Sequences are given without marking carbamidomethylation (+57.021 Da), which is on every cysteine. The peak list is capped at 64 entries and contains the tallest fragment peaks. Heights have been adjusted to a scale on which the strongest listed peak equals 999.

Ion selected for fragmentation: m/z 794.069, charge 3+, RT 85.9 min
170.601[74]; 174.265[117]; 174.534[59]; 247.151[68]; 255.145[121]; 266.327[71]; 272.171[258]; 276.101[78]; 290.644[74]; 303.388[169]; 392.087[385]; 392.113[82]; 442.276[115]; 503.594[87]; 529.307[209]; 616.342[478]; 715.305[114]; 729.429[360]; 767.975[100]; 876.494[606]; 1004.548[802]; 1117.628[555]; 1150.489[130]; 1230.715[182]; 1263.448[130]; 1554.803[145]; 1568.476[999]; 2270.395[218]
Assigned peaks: 272.171 [y2 +PR] | 442.276 [y4 +GL] | 529.307 [y5 +S] | 616.342 [y6 +S] | 729.429 [y7 +I] | 876.494 [y8 +F] | 1004.548 [y9 +Q] | 1117.628 [y10 +L] | 1230.715 [y11 +L] | 1150.489 [b11] | 255.145 [y2-NH3] | 715.305 [b7-H2O] | 276.101 [internal-M[Oxidation]Q]
Assignment: VAM[Oxidation]QDATAQM[Oxidation]ALLQFISSGLPR
Certainty: 0.90
Competing matches: none
Theoretical neutral mass: 2379.1927 Da | Explained intensity: 59% | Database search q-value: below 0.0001 | Species: Schistosoma mansoni | Order not shown by the fragments: V1-A11, G19-L20, P21-R22

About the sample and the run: Taxonomy: Schistosoma mansoni. The sample: material: esophageal fragment of adult worm; time: adult, 45 days after mouse infection. The digesting enzyme was trypsin. Recorded on Q Exactive HF.